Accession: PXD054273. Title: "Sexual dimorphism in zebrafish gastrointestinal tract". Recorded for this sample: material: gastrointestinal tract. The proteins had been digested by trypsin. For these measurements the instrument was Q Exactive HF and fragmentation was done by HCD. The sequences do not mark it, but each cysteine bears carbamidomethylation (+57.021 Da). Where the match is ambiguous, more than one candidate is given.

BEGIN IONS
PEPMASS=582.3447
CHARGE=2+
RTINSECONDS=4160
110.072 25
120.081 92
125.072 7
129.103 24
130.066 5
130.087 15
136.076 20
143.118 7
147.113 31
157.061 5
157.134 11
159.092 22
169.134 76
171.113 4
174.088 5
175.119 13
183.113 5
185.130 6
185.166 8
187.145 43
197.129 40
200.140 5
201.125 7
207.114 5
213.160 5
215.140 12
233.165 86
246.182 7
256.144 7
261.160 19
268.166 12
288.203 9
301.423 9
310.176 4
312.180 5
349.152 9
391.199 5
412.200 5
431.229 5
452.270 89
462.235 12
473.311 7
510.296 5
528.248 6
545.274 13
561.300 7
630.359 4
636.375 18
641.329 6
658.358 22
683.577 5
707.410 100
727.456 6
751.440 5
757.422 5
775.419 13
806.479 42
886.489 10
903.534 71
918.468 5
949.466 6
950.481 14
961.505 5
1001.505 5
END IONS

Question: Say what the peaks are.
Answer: y6 (707.41); Imm-F (120.08); y8^2 (452.27); a2 (233.17); int PV-CO (169.13); y8 (903.53); y7 (806.48); int PV (197.13); y1 (147.11); y1-H2O (129.10); int PVAYNL (658.36); Imm-Y (136.08); b2 (261.16); y5 (636.38); y1-NH3 (130.09); int PVAYN (545.27); int AYNL (462.24); int PVA (268.17); int AYN (349.15); int LV-CO (185.17); y4 (473.31); y2 (246.18); int VA-CO (143.12); int PVAY (431.23); int LV (213.16); int YNL (391.20); y5-NH3^2 (310.18); int VA (171.11)

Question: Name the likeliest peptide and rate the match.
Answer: LFPVAYNLVK [99%]

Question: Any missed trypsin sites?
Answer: Zero.

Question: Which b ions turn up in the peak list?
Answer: b2.